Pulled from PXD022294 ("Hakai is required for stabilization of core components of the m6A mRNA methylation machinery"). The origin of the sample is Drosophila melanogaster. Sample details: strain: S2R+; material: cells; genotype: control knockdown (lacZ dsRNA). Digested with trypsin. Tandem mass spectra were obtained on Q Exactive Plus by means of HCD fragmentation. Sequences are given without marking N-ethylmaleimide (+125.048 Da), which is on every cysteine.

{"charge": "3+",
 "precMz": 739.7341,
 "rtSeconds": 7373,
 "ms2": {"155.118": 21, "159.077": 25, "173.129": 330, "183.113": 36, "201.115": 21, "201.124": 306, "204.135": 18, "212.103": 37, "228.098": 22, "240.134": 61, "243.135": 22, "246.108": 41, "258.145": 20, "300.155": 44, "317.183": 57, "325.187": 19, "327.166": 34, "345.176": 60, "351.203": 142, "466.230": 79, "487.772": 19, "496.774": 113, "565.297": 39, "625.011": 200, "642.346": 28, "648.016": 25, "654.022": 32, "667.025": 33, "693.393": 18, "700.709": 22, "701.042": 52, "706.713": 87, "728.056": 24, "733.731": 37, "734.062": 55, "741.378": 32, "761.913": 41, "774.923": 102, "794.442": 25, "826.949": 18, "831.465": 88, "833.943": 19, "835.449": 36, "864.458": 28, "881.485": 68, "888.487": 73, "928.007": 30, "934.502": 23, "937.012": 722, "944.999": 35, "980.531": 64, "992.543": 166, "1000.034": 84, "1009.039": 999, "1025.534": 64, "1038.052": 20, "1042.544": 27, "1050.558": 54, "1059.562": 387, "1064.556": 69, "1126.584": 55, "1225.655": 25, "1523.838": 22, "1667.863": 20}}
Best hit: VTGSPNLATLRDPTTKVDFGK
P(correct): 99%
Molecular formula: C97H161N27O32
Calculated mass: 2216.1801 Da
Precursor mass error: +0.2 ppm
Backbone bonds with an ion: 14 of 20
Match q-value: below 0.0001
Protein: Staphylococcal nuclease domain-containing protein 1 (Tudor-SN, Q9W0S7)
Measured neutral mass: 2216.180 Da
Residues whose order the peaks leave open: A8-D12, P13-T14, G20-K21
Identified fragments: y2 at 204.14, y3 at 351.20, y4 at 466.23, y5 at 565.30, y6 at 693.39, y7 at 794.44, y9 at 992.54, y9(2+) at 496.77, y14(2+) at 774.92, y15(2+) at 831.47, y16(2+) at 888.49, y17(2+) at 937.01, y18(2+) at 980.53, y18(3+) at 654.02, y19(2+) at 1009.04, y20(2+) at 1059.56, y20(3+) at 706.71, b2 at 201.12, b3 at 258.15, b4 at 345.18, b12 at 1225.66, b16(2+) at 826.95, y9-H2O(2+) at 487.77, y17-H2O(2+) at 928.01, y19-H2O(2+) at 1000.03, y20-H2O(2+) at 1050.56, b2-H2O at 183.11, b3-H2O at 240.13, b4-H2O at 327.17, a2 at 173.13, a4 at 317.18, p-H2O(3+) at 733.73, p-NH3(3+) at 734.06, TG internal at 159.08, PN internal at 212.10, TGS-H2O internal at 228.10, TGS internal at 246.11, PTT internal at 300.16, PNL internal at 325.19, PTTKVD internal at 642.35